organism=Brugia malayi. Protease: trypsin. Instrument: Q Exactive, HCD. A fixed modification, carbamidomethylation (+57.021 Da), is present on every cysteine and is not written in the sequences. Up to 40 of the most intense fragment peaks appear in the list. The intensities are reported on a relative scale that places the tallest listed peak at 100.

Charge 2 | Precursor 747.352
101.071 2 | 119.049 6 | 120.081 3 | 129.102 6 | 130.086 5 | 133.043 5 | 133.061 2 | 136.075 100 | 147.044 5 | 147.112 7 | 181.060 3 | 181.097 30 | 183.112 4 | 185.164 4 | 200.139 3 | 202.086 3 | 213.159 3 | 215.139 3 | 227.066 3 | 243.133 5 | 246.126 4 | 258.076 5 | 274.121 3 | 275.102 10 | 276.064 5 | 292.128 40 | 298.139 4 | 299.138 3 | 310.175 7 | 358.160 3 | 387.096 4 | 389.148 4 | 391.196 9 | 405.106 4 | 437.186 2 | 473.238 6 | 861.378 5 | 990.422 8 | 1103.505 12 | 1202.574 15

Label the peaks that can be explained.
y1 147.112, y2 310.175, y3 473.238, y6 861.378, y7 990.422, y8 1103.505, y9 1202.574, b2 292.128, b3 391.196, y1-H2O 129.102, y1-NH3 130.086, b2-H2O 274.121, b2-NH3 275.102, VL-CO internal 185.164, VL internal 213.159, LE-CO internal 215.139, LE internal 243.133, DC internal 276.064, LED internal 358.160, EDC-H2O internal 387.096, DCL internal 389.148, EDC internal 405.106, CLY internal 437.186, imm. Q 101.071, imm. C(cam) 133.043, imm. Y 136.075

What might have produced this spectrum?
#1 YQVLEDCLYYK, 0.99

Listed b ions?
b2 and b3.

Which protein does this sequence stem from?
BMA-LGC-27 (bma-lgc-27, A0A0H5S2Y4), residues 52 to 62.

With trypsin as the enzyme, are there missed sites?
None were missed.

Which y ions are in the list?
y1, y2, y3, y6, y7, y8 and y9.